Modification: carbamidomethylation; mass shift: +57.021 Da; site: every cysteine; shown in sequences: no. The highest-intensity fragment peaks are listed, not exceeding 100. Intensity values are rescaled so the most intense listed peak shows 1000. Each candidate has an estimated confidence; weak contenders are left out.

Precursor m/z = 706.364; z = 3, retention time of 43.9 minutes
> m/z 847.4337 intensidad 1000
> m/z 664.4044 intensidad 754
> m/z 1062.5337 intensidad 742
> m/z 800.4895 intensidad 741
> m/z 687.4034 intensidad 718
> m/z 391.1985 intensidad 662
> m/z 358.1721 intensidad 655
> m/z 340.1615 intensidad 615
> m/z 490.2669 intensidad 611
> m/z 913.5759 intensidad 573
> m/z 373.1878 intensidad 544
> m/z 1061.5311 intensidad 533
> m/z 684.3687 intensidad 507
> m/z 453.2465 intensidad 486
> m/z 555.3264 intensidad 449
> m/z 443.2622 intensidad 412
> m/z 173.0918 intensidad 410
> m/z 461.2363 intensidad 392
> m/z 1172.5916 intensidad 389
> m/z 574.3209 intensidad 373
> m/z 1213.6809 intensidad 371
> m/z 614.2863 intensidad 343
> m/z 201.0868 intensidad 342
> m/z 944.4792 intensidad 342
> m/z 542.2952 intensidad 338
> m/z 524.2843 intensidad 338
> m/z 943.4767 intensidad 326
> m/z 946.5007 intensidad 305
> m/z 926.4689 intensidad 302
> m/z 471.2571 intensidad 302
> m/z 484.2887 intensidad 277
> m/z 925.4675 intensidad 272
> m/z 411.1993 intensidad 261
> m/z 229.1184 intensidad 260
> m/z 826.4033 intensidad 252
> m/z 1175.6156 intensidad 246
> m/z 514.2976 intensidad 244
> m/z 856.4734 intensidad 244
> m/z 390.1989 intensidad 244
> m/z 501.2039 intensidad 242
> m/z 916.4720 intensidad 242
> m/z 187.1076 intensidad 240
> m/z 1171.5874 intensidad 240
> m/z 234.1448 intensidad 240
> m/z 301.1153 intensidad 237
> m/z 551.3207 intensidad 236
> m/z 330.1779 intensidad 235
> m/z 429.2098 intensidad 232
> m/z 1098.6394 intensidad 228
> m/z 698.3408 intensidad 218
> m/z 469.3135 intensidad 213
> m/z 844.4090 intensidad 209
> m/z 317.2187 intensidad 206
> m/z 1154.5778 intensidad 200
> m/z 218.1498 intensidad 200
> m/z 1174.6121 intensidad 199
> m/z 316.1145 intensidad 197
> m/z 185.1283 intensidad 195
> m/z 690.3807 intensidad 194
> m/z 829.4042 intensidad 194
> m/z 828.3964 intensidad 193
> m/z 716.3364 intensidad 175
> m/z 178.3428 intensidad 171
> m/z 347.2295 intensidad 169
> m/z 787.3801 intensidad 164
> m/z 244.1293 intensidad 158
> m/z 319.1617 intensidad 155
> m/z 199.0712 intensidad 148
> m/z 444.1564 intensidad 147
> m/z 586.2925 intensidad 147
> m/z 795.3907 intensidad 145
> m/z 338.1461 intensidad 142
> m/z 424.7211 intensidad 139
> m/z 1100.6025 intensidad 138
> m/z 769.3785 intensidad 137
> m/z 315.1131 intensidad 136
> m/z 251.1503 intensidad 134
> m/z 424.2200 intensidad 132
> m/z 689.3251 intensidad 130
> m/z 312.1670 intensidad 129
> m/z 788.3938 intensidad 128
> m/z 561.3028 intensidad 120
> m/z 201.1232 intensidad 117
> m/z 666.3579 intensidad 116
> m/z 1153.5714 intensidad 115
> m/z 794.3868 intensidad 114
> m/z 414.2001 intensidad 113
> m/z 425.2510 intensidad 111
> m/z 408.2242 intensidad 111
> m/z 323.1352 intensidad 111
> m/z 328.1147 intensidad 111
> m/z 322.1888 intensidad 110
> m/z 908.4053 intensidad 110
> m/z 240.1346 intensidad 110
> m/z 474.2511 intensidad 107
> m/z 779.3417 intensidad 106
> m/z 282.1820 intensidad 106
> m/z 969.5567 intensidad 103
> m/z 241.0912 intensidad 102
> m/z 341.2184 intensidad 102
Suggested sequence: ESEEKLAGVLDVYEAHLSK 99%
Elemental formula: C93H149N23O33
Calculated mass: 2116.0688 Da
Matched intensity: 28%
Bonds covered: 11 of 18
Protein's organism: Arabidopsis thaliana
Fragment annotation:
  199.0712 b2-H2O
  234.1448 y2
  322.1888 int. AHL
  328.1147 b3-H2O
  338.1461 int. EAH
  341.2184 int. LAGV
  347.2295 y3
  424.2200 y7++
  424.7211 y7++ M+1
  484.2887 y4
  555.3264 y5
  586.2925 b11++
  666.3579 y6-H2O
  684.3687 y6
  698.3408 b6-H2O
  769.3785 b7-H2O
  787.3801 b7
  826.4033 b8-H2O
  844.4090 b8
  847.4337 y7
  925.4675 b9-H2O
  926.4689 b9-H2O M+1
  943.4767 b9
  944.4792 b9 M+1
  946.5007 y8
  1061.5311 y9
  1153.5714 b11-H2O
  1171.5874 b11
  1174.6121 y10
  1175.6156 y10 M+1

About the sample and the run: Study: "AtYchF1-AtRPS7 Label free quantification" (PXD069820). Material from Arabidopsis thaliana was analysed. Sample conditions: material: whole seedlings; time: 11 days old. Protein cleavage by trypsin. Instrument: Orbitrap Fusion Lumos (fragmentation by HCD).